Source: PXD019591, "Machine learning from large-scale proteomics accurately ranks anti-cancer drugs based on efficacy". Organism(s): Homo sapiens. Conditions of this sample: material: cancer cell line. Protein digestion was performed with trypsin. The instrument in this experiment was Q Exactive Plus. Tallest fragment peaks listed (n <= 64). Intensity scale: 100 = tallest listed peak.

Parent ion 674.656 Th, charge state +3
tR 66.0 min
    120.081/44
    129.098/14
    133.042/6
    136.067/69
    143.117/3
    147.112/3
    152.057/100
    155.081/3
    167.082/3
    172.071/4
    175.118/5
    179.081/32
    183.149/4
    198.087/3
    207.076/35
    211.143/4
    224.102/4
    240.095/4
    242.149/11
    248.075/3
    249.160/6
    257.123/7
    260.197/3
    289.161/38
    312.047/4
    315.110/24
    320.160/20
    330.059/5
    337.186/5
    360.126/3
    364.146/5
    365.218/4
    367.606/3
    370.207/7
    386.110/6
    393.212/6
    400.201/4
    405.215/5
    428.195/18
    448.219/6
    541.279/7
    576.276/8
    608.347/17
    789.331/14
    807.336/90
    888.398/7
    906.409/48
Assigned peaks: 175.118 y(1) +R | 289.161 y(2) +N | 807.336 y(7) | 906.409 y(8) +V | 207.076 b(1) +[Carbamyl]-Y | 320.160 b(2) +L | 448.219 b(3) +Q | 576.276 b(4) +Q | 789.331 y(7)-H2O | 888.398 y(8)-H2O | 179.081 a(1) | 155.081 internal-PG | 242.149 internal-LQ | 257.123 internal-QQ | 315.110 internal-PGC[Carbamidomethyl] | 370.207 internal-LQQ | 428.195 internal-PGC[Carbamidomethyl]L | 541.279 internal-PGC[Carbamidomethyl]LL | 133.042 imm. C(cam)
Best candidate: [Carbamyl]-YLQQPGC[Carbamidomethyl]LLVGTNMDNR
ID confidence: probable, 90%
Modifications: carbamylation on the N-terminus and carbamidomethylation on C7 | Chemical formula: C84H136N26O28S2 | Matched intensity: 53% | From protein: Glycerol-3-phosphate phosphatase (PGP, A6NDG6) | Taxon: Homo sapiens